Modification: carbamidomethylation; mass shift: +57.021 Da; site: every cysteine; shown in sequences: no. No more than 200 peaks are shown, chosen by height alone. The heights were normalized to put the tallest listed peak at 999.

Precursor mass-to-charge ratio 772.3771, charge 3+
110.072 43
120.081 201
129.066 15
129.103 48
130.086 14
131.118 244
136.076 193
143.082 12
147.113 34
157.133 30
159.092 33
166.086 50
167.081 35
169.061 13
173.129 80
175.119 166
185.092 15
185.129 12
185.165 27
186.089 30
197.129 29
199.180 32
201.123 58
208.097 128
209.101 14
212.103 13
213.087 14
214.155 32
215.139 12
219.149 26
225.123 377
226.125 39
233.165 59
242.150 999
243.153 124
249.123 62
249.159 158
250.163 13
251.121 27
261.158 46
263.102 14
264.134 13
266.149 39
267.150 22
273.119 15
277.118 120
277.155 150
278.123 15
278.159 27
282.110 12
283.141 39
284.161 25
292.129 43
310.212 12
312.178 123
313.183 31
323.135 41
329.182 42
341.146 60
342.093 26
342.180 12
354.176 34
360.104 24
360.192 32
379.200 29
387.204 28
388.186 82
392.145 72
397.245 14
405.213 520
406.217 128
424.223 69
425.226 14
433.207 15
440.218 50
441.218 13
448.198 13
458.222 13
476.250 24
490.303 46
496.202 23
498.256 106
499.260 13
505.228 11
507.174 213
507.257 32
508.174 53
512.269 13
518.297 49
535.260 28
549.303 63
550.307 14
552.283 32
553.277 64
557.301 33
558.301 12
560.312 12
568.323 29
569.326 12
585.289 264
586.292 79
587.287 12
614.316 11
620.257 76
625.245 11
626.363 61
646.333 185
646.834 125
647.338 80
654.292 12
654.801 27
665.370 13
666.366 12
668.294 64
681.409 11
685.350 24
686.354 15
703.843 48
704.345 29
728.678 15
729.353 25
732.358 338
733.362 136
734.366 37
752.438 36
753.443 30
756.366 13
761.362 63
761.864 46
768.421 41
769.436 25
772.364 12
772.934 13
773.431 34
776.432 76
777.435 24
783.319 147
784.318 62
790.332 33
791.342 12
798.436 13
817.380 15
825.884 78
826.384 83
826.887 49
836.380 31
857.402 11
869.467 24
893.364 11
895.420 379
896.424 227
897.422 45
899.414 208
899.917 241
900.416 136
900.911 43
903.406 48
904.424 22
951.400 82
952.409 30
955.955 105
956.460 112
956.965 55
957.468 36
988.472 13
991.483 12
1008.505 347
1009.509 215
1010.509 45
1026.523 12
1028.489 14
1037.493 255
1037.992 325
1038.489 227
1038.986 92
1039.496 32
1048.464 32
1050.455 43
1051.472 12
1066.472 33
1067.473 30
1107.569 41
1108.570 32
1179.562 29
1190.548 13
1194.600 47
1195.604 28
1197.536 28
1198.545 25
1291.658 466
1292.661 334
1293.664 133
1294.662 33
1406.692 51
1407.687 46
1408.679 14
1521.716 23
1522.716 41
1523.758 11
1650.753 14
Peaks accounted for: 242.150 b2; 405.213 b3; 1291.658 y10; 895.420 y6; 225.123 b2-17; 1008.505 y7; 732.358 y5; 1292.661 y10 isotope; 1037.992 y16^2+ isotope; 585.289 y4; 1037.493 y16^2+; 899.917 y14^2+ isotope; 896.424 y6 isotope; 1038.489 y16^2+ 2nd isotope; 1009.509 y7 isotope; 507.174 internal-FEDD; 899.414 y14^2+; 120.081 imm F; 136.076 imm Y; 646.333 y10^2+; 175.119 y1; 249.159 internal-YL-28; 277.155 internal-YL; 733.362 y5 isotope; 900.416 y14^2+ 2nd isotope; 1293.664 y10 2nd isotope; 406.217 b3 isotope; 646.834 y10^2+ isotope; 243.153 b2 isotope; 312.178 y2; 277.118 internal-FE; 956.460 y15^2+ isotope; 498.256 y3; 955.955 y15^2+; 1038.986 y16^2+ 3rd isotope; 826.384 y13^2+ isotope; 388.186 b3-17; 647.338 y10^2+ 2nd isotope; 586.292 y4 isotope; 825.884 y13^2+; 392.145 internal-FED; 424.223 internal-YLF; 761.362 y12^2+; 249.123 internal-FE-28; 233.165 internal-LF-28; 956.965 y15^2+ 2nd isotope; 508.174 internal-FEDD isotope; 1406.692 y11; 826.887 y13^2+ 2nd isotope; 518.297 b4; 703.843 y11^2+; 1194.600 y9; 490.303 a4; 1407.687 y11 isotope; 261.158 internal-LF; 761.864 y12^2+ isotope; 897.422 y6 2nd isotope; 1010.509 y7 2nd isotope; 292.129 internal-QY; 900.911 y14^2+ 3rd isotope; 110.072 imm H; 1107.569 y8; 1522.716 y12 isotope; 266.149 internal-PSV-18; 226.125 b2-17 isotope; 734.366 y5 2nd isotope; 957.468 y15^2+ 3rd isotope; 167.081 internal-PS-18; 1294.662 y10 3rd isotope; 159.092 imm W; 552.283 internal-QYLF; 214.155 a2; 1108.570 y8 isotope; 313.183 y2 isotope; 704.345 y11^2+ isotope; 387.204 b3-18; 1195.604 y9 isotope; 278.159 internal-YL isotope; 342.093 internal-EDD-18; 284.161 internal-PSV; 360.104 internal-EDD; 1521.716 y12; 278.123 internal-FE isotope; 185.092 internal-PS; 1650.753 y13; 397.245 internal-PSVL; 1408.679 y11 2nd isotope; 213.087 internal-DP; 425.226 internal-YLF isotope; 1028.489 y16-18^2+; 250.163 internal-YL-28 isotope; 264.134 internal-QY-28; 499.260 y3 isotope; 665.370 b5; 991.483 y7-17; 560.312 internal-PSVLY; 505.228 internal-LFED
Proposed peptides:
1. IQYLFEDDPSVLYFSWHR (prob. 99%)
Mods: none
Theoretical neutral mass: 2314.1059 Da
Precursor mass error: +1.6 ppm
Share of listed intensity explained: 77%
From protein: Polyamine deacetylase HDAC10 (HDAC10, Q969S8)
Residues: 179-196
Residues the ladder does not order: I1-Q2

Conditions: The sample material stems from Homo sapiens. Fragmentation used: HCD.